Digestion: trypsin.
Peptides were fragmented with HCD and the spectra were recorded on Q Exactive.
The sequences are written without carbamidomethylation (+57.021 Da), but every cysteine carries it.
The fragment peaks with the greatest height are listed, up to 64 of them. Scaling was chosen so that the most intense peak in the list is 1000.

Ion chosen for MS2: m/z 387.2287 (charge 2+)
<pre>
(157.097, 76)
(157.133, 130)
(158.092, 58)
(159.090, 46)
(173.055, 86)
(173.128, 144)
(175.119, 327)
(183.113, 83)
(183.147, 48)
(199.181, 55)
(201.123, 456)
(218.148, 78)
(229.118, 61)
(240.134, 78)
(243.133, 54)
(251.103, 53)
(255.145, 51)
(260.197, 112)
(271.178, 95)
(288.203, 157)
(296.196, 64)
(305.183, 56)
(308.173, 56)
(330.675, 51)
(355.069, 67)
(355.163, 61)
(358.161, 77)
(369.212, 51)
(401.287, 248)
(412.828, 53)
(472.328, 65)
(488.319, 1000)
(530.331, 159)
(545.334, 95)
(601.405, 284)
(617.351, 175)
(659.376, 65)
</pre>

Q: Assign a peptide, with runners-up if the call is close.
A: GDLSLLR
Posterior probability: 99%

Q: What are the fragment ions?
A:
y4+ 488.319
internal LS 201.123
y1+ 175.119
y5+ 601.405
y3+ 401.287
y2+ 288.203
internal LS-CO 173.128
y2-NH3+ 271.178
b2+ 173.055
internal LS-H2O 183.113
b4-H2O+ 355.163
internal DL 229.118
y1-NH3+ 158.092

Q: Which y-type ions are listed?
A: y1, y2, y3, y4 and y5.

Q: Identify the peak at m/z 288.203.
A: m/z 288.203 is y2+: the last 2 residues (LR), charge 1+.

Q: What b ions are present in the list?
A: b2.